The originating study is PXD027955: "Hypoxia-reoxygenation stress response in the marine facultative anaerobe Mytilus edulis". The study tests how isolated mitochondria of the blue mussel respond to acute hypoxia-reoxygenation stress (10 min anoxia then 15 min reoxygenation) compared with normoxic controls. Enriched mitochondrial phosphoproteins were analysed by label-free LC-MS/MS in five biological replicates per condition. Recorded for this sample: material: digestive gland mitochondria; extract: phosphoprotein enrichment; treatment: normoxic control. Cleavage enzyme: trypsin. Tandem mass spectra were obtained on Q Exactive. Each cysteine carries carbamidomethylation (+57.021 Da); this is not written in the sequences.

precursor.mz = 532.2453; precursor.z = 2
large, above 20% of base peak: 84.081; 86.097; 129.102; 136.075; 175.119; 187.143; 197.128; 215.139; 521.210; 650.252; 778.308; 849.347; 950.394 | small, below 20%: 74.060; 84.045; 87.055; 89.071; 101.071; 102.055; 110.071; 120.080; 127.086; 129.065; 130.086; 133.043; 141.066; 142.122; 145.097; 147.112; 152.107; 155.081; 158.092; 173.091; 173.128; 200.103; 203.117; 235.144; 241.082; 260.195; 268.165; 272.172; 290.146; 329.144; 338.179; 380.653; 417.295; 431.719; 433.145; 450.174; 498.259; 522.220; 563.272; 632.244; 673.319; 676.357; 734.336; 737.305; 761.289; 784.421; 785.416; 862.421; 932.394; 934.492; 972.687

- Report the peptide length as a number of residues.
  Number of residues: 9.

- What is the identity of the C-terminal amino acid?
  Arginine, written R.

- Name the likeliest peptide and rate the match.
  ITAQEACDR
ID confidence: 99%

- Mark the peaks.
  175.119 [y1], 290.146 [y2], 450.174 [y3], 521.210 [y4], 650.252 [y5], 778.308 [y6], 849.347 [y7], 950.394 [y8], 215.139 [b2], 158.092 [y1-NH3], 433.145 [y3-NH3], 632.244 [y5-H2O], 761.289 [y6-NH3], 380.653 [y6-H2O 2+], 932.394 [y8-H2O], 197.128 [b2-H2O], 268.165 [b3-H2O], 187.143 [a2], 145.097 [int. TA-CO], 155.081 [int. TA-H2O], 173.091 [int. TA], 200.103 [int. AQ], 329.144 [int. AQE], 74.060 [immonium T], 84.045 [immonium E-H2O], 86.097 [immonium L/I], 101.071 [immonium Q], 102.055 [immonium E], 133.043 [immonium C(cam)]

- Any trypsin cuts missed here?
  Zero.

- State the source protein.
  ECI2 (MEDL_45524, A0A8S3TGI2), residues 304 to 312 (not unique: other genes encoding it, 1).